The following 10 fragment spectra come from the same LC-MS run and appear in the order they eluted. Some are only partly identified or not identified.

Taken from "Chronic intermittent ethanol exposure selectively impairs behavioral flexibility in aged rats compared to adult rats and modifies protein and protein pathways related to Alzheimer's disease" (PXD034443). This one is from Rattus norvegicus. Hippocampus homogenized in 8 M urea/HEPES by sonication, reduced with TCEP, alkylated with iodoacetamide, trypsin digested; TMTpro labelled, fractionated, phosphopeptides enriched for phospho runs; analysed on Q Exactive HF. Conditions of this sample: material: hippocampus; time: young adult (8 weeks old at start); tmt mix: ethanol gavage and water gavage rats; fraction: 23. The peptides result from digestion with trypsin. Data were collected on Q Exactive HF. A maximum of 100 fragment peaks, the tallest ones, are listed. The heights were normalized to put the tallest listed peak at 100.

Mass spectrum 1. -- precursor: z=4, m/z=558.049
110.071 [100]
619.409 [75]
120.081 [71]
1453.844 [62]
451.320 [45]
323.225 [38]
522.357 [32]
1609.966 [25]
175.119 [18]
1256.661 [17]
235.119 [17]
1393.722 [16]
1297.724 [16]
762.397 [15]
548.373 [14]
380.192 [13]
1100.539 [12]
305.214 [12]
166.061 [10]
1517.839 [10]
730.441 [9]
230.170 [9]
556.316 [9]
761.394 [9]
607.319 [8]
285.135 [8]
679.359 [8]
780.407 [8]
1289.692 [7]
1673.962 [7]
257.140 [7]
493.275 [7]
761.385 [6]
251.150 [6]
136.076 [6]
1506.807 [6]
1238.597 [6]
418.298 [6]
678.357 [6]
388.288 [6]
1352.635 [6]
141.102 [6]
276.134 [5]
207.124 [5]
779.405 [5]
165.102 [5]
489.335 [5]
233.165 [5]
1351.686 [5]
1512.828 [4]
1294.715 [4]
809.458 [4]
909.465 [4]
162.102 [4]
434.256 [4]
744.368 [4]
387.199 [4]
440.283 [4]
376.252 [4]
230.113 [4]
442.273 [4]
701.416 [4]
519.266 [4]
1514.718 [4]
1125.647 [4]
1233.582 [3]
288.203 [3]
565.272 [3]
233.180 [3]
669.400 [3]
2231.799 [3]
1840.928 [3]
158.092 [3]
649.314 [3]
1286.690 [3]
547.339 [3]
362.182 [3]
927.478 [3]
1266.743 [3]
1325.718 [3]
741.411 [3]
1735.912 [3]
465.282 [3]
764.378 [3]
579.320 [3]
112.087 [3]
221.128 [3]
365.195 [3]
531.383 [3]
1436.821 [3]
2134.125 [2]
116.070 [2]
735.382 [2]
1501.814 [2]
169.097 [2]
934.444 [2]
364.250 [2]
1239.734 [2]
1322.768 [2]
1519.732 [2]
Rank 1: no confident match

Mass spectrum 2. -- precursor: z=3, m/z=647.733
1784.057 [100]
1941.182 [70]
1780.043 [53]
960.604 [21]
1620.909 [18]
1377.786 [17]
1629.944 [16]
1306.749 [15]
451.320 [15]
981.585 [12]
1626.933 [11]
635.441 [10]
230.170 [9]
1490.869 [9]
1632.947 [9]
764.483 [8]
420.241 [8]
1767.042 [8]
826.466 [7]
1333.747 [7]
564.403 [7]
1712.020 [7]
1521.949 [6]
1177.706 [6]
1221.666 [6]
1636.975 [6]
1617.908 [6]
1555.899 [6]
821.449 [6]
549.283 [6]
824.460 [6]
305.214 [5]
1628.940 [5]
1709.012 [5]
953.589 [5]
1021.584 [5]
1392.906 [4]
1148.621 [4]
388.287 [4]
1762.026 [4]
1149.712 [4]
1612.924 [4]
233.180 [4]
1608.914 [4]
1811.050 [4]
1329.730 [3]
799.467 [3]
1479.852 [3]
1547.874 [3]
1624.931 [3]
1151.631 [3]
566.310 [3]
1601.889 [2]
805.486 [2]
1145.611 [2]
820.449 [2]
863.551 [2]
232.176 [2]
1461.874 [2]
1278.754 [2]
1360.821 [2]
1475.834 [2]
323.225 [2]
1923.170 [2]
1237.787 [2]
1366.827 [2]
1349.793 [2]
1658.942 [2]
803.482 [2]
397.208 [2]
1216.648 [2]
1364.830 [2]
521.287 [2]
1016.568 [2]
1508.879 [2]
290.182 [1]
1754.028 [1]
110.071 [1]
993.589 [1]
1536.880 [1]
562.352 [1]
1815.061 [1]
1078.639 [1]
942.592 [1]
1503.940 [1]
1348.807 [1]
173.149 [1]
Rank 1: [TMTpro]-DEK[TMTpro]PVEAIK[TMTpro]
Match probability: 99%
Molecular formula: C69[13C]21H152N14[15N]6O25
Share of listed intensity explained: 38%
Backbone bonds with an ion: 8 of 8
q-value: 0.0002
Fragment matches: 305.214 = whole tag, 397.208 = int PVEA, 420.241 = b1, 451.320 = y1, 521.287 = a2, 549.283 = b2, 564.403 = y2, 635.441 = y3, 764.483 = y4, 863.551 = y5, 942.592 = y6-H2O, 953.589 = a3, 960.604 = y6, 981.585 = b3, 1078.639 = b4, 1149.712 = a5, 1177.706 = b5, 1278.754 = a6, 1306.749 = b6, 1349.793 = a7, 1377.786 = b7, 1392.906 = y7, 1490.869 = b8, 1503.940 = y8-H2O, 1521.949 = y8, 1941.182 = prec

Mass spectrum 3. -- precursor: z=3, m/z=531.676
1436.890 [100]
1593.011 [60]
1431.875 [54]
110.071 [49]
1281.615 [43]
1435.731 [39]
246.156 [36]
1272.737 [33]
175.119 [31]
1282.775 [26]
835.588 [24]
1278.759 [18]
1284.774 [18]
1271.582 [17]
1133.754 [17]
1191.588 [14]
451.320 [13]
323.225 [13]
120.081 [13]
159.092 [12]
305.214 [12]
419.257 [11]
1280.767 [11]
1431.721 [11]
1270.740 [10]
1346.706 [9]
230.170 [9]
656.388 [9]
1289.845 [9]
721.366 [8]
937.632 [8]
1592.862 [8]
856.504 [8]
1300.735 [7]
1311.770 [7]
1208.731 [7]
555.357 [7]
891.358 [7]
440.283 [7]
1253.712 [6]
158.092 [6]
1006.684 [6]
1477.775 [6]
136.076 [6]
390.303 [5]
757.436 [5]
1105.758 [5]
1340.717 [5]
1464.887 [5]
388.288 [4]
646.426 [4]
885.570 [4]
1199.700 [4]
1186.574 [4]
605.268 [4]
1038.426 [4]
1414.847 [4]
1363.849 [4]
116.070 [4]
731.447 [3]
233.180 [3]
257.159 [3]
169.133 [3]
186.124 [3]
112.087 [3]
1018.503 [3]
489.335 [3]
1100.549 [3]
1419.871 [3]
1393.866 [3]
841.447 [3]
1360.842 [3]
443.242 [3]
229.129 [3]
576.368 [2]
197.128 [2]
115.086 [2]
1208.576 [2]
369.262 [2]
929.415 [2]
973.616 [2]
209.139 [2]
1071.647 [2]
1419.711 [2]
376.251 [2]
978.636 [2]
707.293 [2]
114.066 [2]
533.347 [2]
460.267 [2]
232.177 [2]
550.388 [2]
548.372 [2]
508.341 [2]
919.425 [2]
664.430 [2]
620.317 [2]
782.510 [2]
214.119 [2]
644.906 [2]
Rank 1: [TMTpro]-K[TMTpro]VTPVWVR
Match probability: 90%
Molecular formula: C63[13C]14H127N15[15N]4O16
Share of listed intensity explained: 19%
Backbone bonds with an ion: 5 of 7
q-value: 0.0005
Fragment matches: 112.087 = imm. R-NH3, 158.092 = y1-NH3, 159.092 = imm. W, 175.119 = y1, 257.159 = y2-NH3, 305.214 = whole tag, 369.262 = b1 2+, 443.242 = y3-NH3, 460.267 = y3, 656.388 = y5, 757.436 = y6, 856.504 = y7, 937.632 = b3, 1105.758 = a5, 1133.754 = b5, 1593.011 = prec

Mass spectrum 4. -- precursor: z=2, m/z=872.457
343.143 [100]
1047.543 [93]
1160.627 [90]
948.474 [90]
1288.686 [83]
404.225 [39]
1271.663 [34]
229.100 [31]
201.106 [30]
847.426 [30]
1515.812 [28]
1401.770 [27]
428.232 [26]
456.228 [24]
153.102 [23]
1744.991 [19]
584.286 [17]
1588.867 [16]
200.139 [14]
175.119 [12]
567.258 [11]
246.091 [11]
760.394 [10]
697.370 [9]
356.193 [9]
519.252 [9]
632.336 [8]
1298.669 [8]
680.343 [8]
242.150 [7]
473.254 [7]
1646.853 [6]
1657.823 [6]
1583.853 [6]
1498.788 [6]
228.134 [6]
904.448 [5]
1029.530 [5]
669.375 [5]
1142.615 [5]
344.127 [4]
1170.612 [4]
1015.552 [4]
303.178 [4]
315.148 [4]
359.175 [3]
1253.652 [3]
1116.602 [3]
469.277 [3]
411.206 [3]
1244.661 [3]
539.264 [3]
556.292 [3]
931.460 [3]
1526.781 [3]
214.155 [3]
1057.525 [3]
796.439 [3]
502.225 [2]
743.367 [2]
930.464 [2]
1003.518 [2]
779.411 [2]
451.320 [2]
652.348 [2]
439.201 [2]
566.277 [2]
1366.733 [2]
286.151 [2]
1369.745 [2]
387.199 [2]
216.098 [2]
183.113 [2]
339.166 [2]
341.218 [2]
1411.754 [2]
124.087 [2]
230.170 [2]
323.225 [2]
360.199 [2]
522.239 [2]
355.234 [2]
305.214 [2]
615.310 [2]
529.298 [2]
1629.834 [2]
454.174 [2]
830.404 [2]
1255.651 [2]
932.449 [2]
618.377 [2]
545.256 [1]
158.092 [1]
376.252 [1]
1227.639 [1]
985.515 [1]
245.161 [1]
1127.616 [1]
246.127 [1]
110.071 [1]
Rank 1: no reliable match

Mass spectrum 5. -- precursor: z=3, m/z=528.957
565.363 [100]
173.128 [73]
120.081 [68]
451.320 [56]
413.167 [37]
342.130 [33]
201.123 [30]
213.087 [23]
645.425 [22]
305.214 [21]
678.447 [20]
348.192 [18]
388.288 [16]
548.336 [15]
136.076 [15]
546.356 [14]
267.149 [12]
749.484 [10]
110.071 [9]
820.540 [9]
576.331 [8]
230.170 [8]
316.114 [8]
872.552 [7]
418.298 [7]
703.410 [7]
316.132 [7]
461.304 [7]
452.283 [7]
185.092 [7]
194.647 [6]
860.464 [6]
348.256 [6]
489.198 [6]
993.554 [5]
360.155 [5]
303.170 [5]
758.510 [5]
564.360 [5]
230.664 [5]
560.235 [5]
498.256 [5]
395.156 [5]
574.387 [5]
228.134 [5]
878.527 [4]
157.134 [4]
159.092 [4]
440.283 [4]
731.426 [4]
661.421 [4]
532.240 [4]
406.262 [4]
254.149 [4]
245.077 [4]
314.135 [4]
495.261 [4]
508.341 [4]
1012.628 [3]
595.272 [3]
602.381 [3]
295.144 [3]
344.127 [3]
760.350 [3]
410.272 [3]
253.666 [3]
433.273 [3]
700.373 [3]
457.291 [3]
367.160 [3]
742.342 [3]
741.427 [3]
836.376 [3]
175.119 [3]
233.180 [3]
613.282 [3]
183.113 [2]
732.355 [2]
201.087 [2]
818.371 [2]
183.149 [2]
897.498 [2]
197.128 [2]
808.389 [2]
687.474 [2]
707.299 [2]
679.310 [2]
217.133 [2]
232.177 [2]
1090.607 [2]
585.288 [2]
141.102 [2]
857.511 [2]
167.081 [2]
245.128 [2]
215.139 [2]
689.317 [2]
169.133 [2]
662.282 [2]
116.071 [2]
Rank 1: no peptide assigned

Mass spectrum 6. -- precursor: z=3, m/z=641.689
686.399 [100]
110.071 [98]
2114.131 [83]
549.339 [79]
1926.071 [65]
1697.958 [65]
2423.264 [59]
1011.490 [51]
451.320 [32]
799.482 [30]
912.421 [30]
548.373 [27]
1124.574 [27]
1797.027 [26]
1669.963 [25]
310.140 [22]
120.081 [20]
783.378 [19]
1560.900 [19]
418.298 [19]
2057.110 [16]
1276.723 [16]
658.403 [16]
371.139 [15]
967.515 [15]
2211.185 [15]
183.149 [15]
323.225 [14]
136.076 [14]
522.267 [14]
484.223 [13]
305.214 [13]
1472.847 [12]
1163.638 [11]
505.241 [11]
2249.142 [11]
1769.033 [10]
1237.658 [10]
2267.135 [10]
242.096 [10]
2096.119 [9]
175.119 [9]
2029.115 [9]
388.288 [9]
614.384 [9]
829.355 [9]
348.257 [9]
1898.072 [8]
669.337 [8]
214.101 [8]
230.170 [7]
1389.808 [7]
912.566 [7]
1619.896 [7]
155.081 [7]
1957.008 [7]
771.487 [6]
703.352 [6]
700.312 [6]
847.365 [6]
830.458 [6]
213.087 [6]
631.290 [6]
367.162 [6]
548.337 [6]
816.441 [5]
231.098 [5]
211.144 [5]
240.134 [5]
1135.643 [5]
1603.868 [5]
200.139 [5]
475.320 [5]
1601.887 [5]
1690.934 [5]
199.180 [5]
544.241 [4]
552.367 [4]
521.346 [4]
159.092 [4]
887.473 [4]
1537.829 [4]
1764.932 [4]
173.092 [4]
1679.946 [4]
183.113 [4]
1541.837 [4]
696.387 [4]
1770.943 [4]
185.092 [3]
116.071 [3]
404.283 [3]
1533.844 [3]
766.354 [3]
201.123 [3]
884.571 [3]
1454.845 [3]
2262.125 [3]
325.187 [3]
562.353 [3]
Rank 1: [TMTpro]-LMHLIVENFPSYR
Match probability: 99%
Molecular formula: C83[13C]7H140N20[15N]2O22S
Share of listed intensity explained: 40%
Backbone bonds with an ion: 10 of 12
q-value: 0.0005
Fragment matches: 110.071 = imm. H, 120.081 = imm. F, 136.076 = imm. Y, 175.119 = y1, 305.214 = whole tag, 418.298 = b1, 505.241 = y4-NH3, 521.346 = a2, 522.267 = y4, 549.339 = b2, 658.403 = a3, 669.337 = y5, 686.399 = b3, 766.354 = y6-NH3, 771.487 = a4, 783.378 = y6, 799.482 = b4, 884.571 = a5, 912.421 = y7, 912.566 = b5, 1011.490 = y8, 1124.574 = y9, 1237.658 = y10

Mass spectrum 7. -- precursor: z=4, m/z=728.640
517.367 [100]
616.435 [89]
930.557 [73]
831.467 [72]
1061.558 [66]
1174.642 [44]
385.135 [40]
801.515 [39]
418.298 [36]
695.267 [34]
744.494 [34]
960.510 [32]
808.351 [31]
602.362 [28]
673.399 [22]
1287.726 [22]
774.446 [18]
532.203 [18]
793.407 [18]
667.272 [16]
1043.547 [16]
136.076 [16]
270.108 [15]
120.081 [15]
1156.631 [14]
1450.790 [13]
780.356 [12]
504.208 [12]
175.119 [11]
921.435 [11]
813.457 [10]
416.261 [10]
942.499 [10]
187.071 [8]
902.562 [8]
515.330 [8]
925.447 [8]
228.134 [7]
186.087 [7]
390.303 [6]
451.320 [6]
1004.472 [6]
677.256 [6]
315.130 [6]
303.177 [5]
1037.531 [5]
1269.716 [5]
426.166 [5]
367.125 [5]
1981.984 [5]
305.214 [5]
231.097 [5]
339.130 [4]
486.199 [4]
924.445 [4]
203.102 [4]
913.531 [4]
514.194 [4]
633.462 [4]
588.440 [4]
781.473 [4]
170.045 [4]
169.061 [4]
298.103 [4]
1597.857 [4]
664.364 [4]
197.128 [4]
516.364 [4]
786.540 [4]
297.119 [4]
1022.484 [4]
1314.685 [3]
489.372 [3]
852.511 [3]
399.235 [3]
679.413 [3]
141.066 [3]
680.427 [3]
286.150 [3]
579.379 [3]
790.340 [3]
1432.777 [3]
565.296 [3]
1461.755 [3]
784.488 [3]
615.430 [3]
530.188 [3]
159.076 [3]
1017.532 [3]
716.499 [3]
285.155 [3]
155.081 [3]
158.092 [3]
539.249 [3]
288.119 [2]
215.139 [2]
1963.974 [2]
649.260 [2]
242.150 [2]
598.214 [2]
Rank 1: [TMTpro]-IVVQGEPGDDFYIITEGTASVLQR
Match probability: 99%
Molecular formula: C124[13C]7H208N30[15N]2O42
Share of listed intensity explained: 83%
Backbone bonds with an ion: 20 of 23
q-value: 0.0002
Fragment matches: 120.081 = imm. F, 136.076 = imm. Y, 141.066 = int GT-H2O, 155.081 = int PG, 158.092 = y1-NH3, 159.076 = int GT, 169.061 = int GE-H2O, 175.119 = y1, 186.087 = int QG, 187.071 = int GE, 197.128 = int IT-H2O, 203.102 = int TE-CO, 215.139 = int IT, 228.134 = int VQ, 231.097 = int TE, 242.150 = int LQ, 270.108 = int PGD, 285.155 = int VQG, 286.150 = y2-NH3, 288.119 = int TEG, 297.119 = int QGE-H2O, 303.177 = y2, 305.214 = whole tag, 315.130 = int QGE, 385.135 = int PGDD, 390.303 = a1, 399.235 = y3-NH3, 416.261 = y3, 418.298 = b1, 426.166 = int DFY, 489.372 = a2, 515.330 = y4, 517.367 = b2, 532.203 = int PGDDF, 539.249 = int DFYI, 588.440 = a3, 602.362 = y5, 616.435 = b3, 673.399 = y6, 695.267 = int PGDDFY, 716.499 = a4, 744.494 = b4, 774.446 = y7, 784.488 = b5-NH3, 801.515 = b5, 813.457 = y8-H2O, 831.467 = y8, 902.562 = a6, 913.531 = b6-NH3, 930.557 = b6, 942.499 = y9-H2O, 960.510 = y9, 1043.547 = y10-H2O, 1061.558 = y10, 1156.631 = y11-H2O, 1174.642 = y11, 1269.716 = y12-H2O, 1287.726 = y12, 1314.685 = b10, 1432.777 = y13-H2O, 1450.790 = y13, 1461.755 = b11, 1597.857 = y14, 1963.974 = y18-H2O, 1981.984 = y18
Probably co-isolated: [TMTpro]-EMVEMLFSDDSDLQLATTQK[TMTpro]/4 at m/z 728.12, with 451.320 = y1, 565.296 = b2, 579.379 = y2, 664.364 = b3, 680.427 = y3, 781.473 = y4, 793.407 = b4, 852.511 = y5, 924.445 = b5, 1037.531 = b6

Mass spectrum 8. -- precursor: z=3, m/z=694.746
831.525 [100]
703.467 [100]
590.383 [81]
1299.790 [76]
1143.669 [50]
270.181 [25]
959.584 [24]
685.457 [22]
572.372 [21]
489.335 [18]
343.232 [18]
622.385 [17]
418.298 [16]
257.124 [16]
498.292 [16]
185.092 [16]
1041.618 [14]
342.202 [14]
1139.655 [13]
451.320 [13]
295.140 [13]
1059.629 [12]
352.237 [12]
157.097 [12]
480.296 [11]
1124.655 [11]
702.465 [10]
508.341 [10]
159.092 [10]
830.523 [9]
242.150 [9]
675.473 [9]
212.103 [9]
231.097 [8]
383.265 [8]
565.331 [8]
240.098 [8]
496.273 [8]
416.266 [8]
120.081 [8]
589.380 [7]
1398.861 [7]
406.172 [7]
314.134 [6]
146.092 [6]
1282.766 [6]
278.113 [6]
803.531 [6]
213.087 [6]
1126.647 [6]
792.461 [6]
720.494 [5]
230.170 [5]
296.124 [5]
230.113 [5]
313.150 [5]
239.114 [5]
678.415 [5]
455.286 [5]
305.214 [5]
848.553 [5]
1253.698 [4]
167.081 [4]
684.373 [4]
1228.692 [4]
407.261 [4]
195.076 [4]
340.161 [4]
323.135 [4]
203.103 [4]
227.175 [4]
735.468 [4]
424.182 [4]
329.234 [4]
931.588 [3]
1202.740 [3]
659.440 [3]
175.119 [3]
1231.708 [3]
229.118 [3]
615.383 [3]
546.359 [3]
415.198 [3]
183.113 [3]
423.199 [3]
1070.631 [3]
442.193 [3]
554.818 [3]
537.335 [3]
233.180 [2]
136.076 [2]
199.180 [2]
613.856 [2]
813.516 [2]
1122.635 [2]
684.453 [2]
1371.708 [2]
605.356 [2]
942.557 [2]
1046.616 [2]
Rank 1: no peptide assigned

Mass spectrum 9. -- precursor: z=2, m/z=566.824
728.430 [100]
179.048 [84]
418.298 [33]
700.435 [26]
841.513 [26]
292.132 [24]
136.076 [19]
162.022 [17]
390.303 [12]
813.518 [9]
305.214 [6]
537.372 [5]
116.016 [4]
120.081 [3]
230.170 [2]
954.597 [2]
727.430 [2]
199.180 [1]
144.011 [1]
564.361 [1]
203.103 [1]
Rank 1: no reliable match

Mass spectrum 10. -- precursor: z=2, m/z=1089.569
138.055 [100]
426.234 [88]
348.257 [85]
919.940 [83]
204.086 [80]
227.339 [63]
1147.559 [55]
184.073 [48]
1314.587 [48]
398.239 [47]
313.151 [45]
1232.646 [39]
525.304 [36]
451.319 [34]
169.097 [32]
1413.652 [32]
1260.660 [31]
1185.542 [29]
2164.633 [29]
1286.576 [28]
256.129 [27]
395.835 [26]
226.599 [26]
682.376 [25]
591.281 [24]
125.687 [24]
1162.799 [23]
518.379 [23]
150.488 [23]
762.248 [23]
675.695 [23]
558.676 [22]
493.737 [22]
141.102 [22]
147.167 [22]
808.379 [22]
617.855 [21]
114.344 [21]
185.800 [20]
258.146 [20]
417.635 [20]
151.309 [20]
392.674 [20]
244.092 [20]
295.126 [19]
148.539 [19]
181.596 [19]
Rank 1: no peptide assigned